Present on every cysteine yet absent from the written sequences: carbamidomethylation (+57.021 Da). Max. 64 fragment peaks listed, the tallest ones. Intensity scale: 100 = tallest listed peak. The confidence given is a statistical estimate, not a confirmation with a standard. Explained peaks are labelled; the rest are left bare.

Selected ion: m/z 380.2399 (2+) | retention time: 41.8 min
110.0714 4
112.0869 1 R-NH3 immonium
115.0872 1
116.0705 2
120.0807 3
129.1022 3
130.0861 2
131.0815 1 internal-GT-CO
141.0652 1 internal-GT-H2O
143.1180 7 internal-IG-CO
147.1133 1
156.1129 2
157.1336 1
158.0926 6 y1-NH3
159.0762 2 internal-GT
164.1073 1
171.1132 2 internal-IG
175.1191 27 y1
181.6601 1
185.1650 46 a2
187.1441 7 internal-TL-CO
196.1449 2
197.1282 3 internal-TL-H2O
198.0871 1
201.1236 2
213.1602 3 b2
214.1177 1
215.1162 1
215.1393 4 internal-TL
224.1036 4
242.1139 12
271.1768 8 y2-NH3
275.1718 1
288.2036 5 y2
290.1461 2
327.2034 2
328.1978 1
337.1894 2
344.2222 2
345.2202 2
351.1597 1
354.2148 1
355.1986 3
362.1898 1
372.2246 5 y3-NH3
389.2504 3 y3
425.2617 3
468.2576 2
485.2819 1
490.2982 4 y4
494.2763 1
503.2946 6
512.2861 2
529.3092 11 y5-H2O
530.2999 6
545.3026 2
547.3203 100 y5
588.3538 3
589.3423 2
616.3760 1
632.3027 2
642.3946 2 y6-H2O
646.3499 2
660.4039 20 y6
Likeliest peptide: VIGTTLR
Certainty: 0.99
Other possibilities: none
Chemical formula: C33H62N10O10
Theoretical neutral mass: 758.4650 Da
Explained intensity: 73%
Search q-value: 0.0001
Measured neutral mass: 758.465 Da
Residues whose order the peaks leave open: none

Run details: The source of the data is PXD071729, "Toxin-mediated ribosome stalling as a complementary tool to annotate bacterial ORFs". organism=Mycobacterium tuberculosis H37Rv. Enzymatic digestion was performed using trypsin. These spectra were measured on Orbitrap Eclipse.